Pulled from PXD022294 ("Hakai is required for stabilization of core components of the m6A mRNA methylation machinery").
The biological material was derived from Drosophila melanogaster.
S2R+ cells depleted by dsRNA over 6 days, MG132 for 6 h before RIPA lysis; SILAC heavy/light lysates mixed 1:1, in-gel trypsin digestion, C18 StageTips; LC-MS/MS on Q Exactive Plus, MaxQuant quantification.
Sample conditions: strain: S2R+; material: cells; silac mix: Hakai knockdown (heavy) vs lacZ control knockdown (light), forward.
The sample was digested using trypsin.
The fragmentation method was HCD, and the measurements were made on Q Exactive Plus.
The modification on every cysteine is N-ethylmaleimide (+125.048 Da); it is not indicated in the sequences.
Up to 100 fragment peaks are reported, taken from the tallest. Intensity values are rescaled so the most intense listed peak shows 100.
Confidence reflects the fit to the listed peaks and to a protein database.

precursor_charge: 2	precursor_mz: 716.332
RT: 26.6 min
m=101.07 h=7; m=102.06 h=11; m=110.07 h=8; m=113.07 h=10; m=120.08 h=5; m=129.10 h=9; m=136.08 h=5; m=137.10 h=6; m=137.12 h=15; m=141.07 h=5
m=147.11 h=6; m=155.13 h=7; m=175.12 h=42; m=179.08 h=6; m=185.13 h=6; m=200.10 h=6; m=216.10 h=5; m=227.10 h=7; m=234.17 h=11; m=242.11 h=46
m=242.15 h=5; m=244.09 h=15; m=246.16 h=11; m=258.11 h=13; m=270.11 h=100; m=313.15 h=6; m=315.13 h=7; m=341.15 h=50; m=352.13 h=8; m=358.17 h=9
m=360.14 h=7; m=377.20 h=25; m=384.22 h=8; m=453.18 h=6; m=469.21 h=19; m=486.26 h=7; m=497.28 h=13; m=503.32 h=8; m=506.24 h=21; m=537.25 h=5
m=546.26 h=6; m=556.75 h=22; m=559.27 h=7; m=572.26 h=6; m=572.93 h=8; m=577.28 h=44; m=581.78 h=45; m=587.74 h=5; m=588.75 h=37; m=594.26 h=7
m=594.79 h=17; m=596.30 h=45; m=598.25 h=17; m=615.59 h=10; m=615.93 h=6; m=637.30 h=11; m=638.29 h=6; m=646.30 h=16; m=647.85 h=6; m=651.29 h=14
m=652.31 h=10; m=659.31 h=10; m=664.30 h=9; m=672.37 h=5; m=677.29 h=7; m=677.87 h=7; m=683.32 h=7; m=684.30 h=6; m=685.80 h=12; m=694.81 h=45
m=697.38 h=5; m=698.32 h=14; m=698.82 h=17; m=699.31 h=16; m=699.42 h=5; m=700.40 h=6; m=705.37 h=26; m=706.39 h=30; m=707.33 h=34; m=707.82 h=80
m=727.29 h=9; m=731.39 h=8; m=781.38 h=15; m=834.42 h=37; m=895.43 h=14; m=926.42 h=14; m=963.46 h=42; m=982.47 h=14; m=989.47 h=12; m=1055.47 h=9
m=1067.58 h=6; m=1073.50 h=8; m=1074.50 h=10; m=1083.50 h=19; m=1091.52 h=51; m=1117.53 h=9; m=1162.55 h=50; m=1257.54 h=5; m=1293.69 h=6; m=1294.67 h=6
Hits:
#1 (+26)-NEAQEEKAEMAR (90%)
Bonds covered: 11 of 11; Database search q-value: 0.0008; From protein: T-complex protein 1 subunit beta (CCT2, Q9W392); Location: 13-24; Precursor neutral mass: 1430.649 Da
Fragment ions: 270.11 -> b(2)+, 707.82 -> precursor-NH3++, 1091.52 -> y(9)+, 341.15 -> b(3)+, 1162.55 -> y(10)+, 242.11 -> a(2)+, 581.78 -> y(10)++, 577.28 -> y(5)+, 963.46 -> y(8)+, 175.12 -> y(1)+, 834.42 -> y(7)+, 707.33 -> precursor-H2O++, 705.37 -> y(6)+, 377.20 -> y(3)+, 506.24 -> y(4)+, 469.21 -> b(4)+, 598.25 -> b(5)+, 646.30 -> y(11)++, 926.42 -> b(8)+, 258.11 -> internal-QE, 246.16 -> y(2)+, 102.06 -> E immonium, 637.30 -> y(11)-H2O++, 113.07 -> a(1)+, 1074.50 -> y(9)-NH3+, 1055.47 -> b(9)+, 727.29 -> b(6)+, 1073.50 -> y(9)-H2O+, 559.27 -> y(5)-H2O+, 101.07 -> Q immonium, 313.15 -> a(3)+, 546.26 -> y(9)++, 200.10 -> internal-AQ, 537.25 -> y(9)-H2O++, 141.07 -> b(1)+, 1257.54 -> b(11)+